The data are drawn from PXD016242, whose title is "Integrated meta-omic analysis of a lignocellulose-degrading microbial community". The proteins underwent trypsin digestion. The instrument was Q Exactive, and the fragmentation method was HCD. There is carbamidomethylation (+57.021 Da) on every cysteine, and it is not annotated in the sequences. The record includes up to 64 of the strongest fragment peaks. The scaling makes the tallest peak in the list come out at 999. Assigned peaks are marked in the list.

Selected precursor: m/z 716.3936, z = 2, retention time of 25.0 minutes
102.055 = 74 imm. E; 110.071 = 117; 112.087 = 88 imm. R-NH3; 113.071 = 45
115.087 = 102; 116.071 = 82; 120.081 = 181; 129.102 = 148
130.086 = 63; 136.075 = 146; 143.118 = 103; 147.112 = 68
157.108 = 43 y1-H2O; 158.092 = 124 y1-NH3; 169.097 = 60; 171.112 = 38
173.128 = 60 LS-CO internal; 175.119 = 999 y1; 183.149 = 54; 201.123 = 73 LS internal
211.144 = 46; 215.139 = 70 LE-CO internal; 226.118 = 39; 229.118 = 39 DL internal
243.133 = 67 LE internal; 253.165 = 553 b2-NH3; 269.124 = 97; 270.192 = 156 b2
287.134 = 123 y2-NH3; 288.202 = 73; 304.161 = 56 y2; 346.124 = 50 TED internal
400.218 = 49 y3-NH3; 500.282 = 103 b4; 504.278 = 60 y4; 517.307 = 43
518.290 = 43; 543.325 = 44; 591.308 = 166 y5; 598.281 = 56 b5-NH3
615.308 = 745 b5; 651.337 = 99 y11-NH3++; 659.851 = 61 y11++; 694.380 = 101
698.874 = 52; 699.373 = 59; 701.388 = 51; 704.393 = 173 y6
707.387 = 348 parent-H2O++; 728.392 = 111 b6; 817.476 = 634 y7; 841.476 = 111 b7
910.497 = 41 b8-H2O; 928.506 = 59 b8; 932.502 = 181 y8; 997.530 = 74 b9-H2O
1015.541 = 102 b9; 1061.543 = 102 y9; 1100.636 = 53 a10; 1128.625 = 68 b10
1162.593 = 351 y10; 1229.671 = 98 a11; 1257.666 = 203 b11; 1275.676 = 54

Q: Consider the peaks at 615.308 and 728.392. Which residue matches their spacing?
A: The match is leucine or isoleucine (L/I): gap 113.084, residue mass 113.084.

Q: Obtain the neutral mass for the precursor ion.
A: 1430.773 Da, where the mass equals 2 times (m/z − 1.00728).

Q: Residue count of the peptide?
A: 12 residues long.

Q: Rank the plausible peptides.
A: LRTEDLLSSLER
P(correct): 99%
Other contenders: none found